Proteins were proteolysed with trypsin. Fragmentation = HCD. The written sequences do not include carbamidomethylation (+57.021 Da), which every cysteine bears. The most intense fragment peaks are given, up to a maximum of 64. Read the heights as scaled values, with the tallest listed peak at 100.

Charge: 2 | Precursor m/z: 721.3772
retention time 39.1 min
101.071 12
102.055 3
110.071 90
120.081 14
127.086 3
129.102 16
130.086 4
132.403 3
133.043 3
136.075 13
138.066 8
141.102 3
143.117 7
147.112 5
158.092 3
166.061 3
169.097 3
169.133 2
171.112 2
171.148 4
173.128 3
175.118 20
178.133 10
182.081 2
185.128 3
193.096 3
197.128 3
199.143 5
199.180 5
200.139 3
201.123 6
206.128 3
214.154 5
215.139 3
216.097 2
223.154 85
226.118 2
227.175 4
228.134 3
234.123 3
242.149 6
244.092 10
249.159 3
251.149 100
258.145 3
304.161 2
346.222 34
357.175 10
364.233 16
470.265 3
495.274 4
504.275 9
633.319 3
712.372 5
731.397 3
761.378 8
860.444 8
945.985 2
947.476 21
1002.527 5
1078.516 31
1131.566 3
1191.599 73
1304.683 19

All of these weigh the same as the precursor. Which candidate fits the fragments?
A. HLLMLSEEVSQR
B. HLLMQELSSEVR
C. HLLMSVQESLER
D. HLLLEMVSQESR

Final answer: C, HLLMSVQESLER. Ion matches (b and y): 8 for A, 8 for B, 13 for C and 6 for D.

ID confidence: near certain, 99%
Labelled peaks: 101.071 immonium Q | 102.055 immonium E | 110.071 immonium H | 158.092 y1-NH3 | 173.128 SL-CO internal | 175.118 y1 | 199.180 LL-CO internal | 200.139 VQ-CO internal | 201.123 SL internal | 223.154 a2 | 227.175 LL internal | 228.134 VQ internal | 251.149 b2 | 304.161 y2 | 346.222 b3-H2O | 357.175 VQE internal | 364.233 b3 | 495.274 b4 | 504.275 y4 | 633.319 y5 | 712.372 parent-H2O++ | 761.378 y6 | 860.444 y7 | 947.476 y8 | 1078.516 y9 | 1191.599 y10 | 1304.683 y11